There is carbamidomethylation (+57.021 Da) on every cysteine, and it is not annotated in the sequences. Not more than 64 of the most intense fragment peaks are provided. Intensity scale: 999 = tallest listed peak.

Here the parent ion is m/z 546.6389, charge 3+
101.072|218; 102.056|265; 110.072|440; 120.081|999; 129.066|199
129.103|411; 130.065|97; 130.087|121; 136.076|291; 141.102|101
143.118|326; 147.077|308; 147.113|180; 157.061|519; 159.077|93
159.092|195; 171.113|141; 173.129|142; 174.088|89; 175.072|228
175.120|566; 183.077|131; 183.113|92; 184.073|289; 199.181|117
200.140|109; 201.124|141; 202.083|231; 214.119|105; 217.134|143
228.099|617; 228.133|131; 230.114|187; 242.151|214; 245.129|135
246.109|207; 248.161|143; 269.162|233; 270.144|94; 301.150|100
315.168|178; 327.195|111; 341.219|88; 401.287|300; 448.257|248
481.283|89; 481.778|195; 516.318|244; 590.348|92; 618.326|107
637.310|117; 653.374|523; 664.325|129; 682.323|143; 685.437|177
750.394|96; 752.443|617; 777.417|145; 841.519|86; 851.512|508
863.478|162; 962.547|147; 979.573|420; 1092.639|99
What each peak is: y_1 = 175.12, y_3 = 401.29, y_4 = 516.32, y_5 = 653.37, y_5 2+ = 327.20, y_6 = 752.44, y_7 = 851.51, y_8 = 979.57, y_10 2+ = 590.35, b_2 = 175.07, b_3 = 246.11, y_8-NH3 = 962.55, y_8-H2O 2+ = 481.28, y_8-NH3 2+ = 481.78, b_2-H2O = 157.06, b_3-H2O = 228.10, a_2 = 147.08, AV-CO internal = 143.12, SA internal = 159.08, AV internal = 171.11, SL-CO internal = 173.13, NS-CO internal = 174.09, SL-H2O internal = 183.11, NS-H2O internal = 184.07, QV-CO internal = 200.14, SL internal = 201.12, NS internal = 202.08, VN internal = 214.12, QV internal = 228.13, LQ internal = 242.15, VNS internal = 301.15, NSL internal = 315.17, LQV internal = 341.22, immonium Q = 101.07, immonium H = 110.07
Best candidate: SSAVNSLQVVHDLLR - very strong
Chemical formula: C70H120N22O23
Mass error: +3.2 ppm
Share of listed intensity explained: 61%
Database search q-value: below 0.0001
From protein: mRNA export factor GLE1 (gle-1, Q1K841)
Position in protein: 519-533
Organism: Neurospora crassa
Precursor neutral mass: 1636.895 Da
Residues the ladder does not order: V4-N5, S6-L7

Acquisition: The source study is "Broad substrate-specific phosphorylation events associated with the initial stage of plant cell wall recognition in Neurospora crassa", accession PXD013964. organism=Neurospora crassa. Experimental condition: strain: FGSC 2489; genotype: wild type; medium: Vogel's salts, pre-grown on 2% sucrose; treatment: D-xylose; dose: 2 mM; time: 2 minute. Digestion protease: trypsin. The experiment used Q Exactive as its mass spectrometer.